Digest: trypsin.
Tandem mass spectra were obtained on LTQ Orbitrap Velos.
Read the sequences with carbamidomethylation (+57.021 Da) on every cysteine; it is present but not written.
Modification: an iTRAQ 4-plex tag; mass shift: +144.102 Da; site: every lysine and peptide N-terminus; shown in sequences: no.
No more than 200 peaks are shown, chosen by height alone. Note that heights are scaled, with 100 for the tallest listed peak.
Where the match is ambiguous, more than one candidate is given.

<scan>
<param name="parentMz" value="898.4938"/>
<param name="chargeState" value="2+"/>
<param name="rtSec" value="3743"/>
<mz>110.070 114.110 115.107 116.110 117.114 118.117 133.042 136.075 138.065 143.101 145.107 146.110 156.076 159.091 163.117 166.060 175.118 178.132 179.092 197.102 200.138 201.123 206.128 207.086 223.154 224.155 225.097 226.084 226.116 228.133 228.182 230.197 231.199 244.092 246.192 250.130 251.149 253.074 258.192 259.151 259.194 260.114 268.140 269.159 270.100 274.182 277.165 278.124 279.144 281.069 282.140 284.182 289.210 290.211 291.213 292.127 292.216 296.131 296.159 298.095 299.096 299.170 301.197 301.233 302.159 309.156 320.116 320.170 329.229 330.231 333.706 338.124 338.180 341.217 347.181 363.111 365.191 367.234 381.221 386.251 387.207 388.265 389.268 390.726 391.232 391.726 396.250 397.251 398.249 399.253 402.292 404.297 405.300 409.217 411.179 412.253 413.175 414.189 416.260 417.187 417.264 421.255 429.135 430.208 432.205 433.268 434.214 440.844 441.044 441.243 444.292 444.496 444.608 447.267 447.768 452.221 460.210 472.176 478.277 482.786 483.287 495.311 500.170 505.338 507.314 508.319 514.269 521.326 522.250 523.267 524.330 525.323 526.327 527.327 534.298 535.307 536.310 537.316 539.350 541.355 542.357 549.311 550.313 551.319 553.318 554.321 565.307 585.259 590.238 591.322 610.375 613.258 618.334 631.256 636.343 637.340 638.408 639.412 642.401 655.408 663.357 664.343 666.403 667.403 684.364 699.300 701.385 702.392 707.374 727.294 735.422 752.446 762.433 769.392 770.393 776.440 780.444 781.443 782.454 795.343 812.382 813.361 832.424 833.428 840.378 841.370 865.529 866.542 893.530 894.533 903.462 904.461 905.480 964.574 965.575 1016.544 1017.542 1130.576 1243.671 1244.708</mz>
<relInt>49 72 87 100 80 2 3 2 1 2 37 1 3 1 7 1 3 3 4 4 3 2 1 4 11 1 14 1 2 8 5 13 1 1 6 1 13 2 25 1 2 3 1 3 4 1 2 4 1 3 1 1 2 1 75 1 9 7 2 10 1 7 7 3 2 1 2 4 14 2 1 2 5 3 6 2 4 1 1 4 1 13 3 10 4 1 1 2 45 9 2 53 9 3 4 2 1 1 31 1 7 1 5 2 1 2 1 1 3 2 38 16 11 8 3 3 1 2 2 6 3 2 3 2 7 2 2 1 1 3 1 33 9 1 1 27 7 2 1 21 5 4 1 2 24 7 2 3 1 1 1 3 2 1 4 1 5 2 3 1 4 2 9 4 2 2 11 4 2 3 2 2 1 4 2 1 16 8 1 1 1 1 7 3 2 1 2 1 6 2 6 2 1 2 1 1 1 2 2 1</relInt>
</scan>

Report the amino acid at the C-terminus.
Residue: lysine (K).

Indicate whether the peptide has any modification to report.
No modification to report.

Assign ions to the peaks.
immonium H 110.070, reporter 114.110, reporter 115.107, reporter 116.110, reporter 117.114, reporter iso1 118.117, immonium C(cam) 133.042, whole tag 145.107, whole tag iso1 146.110, int SH-CO 197.102, int LN-CO 200.138, int SH-H2O 207.086, int HL-CO 223.154, int HL-CO iso1 224.155, int SH 225.097, int LN 228.133, a1 230.197, a1 iso1 231.199, int HL 251.149, b1 258.192, b1 iso1 259.194, int CH-CO 270.100, int ASH-H2O 278.124, y1 291.213, y1 iso1 292.216, int ASH 296.131, int CH 298.095, int CH iso1 299.096, int NLA 299.170, a2 301.233, int SHL-H2O 320.170, b2 329.229, b2 iso1 330.231, int SHL 338.180, int LNL 341.217, int AMC 363.111, int HLN 365.191, a3 388.265, a3 iso1 389.268, b6^2 390.726, b6^2 iso1 391.232, b3-H2O 398.249, b3-H2O iso1 399.253, y2 404.297, y2 iso1 405.300, int ASHL 409.217, int CHL 411.179, int LNLA 412.253, b3 416.260, b3 iso1 417.264, int MCH 429.135, int NLAM 430.208, b7^2 447.267, b7^2 iso1 447.768, int SHLN 452.221, int HLNL 478.277, b8^2 482.786, b8^2 iso1 483.287, int AMCH 500.170, y3-NH3 524.330, a4 525.323, a4 iso1 526.327, a4 iso2 527.327, b4-H2O 535.307, b4-H2O iso1 536.310, b4-H2O iso2 537.316, y3 541.355, y3 iso1 542.357, b4 553.318, b4 iso1 554.321, a5 638.408, a5 iso1 639.412, b5 666.403, b5 iso1 667.403, y4-NH3 684.364, y4 701.385, y4 iso1 702.392, a6 752.446, b6-H2O 762.433, b6 780.444, b6 iso1 781.443, b6 iso2 782.454, y5 832.424, y5 iso1 833.428, a7 865.529, a7 iso1 866.542, b7 893.530, b7 iso1 894.533, y6 903.462, y6 iso1 904.461, y6 iso2 905.480, y7 1016.544, y7 iso1 1017.542, y8 1130.576, y9 1243.671

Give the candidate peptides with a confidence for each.
LASHLNLAMCHLK
How sure: confident, 99%

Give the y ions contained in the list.
y1, y2, y3, y4, y5, y6, y7, y8 and y9.

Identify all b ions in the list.
b1, b2, b3, b4, b5, b6, b7 and b8.

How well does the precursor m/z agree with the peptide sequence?
The computed m/z is 898.4993; the error is therefore -6.1 ppm.

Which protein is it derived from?
Peptidyl-prolyl cis-trans isomerase FKBP4 (FKBP4, Q02790), residues 319 to 331.